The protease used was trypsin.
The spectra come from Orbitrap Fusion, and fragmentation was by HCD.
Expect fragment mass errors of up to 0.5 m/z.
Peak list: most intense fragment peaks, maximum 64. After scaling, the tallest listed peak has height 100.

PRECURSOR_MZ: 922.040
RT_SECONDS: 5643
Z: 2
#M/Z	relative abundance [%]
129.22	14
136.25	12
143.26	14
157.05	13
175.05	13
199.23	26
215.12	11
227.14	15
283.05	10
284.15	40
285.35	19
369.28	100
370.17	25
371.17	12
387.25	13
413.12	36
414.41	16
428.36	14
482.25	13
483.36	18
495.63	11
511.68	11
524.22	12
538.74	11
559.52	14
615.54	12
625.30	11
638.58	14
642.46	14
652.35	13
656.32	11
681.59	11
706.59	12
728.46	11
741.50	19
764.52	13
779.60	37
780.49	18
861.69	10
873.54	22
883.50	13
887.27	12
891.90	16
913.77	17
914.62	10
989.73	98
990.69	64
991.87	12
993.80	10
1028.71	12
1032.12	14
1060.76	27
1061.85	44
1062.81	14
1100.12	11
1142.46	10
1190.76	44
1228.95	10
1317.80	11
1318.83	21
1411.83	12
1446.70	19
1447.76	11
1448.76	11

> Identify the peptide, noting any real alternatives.
ILGIEGAEAPLPSLLPPR
Confidence in the match: very high, 99%

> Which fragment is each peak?
175.05 (y1), 369.28 (y3), 482.25 (y4), 779.60 (y7), 989.73 (y9), 495.63 (y9 2+), 1060.76 (y10), 1317.80 (y13), 1446.70 (y14), 227.14 (b2), 284.15 (b3), 199.23 (a2), 370.17 (y3 iso1), 780.49 (y7 iso1), 990.69 (y9 iso1), 1447.76 (y14 iso1)

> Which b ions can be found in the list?
b2 and b3.

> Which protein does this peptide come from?
Probable septum site-determining protein MinC (minC, A0AAX3WMT2), residues 80 to 97.

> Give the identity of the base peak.
The peak at m/z 369.28 is y3: the last 3 residues (PPR), charge 1+.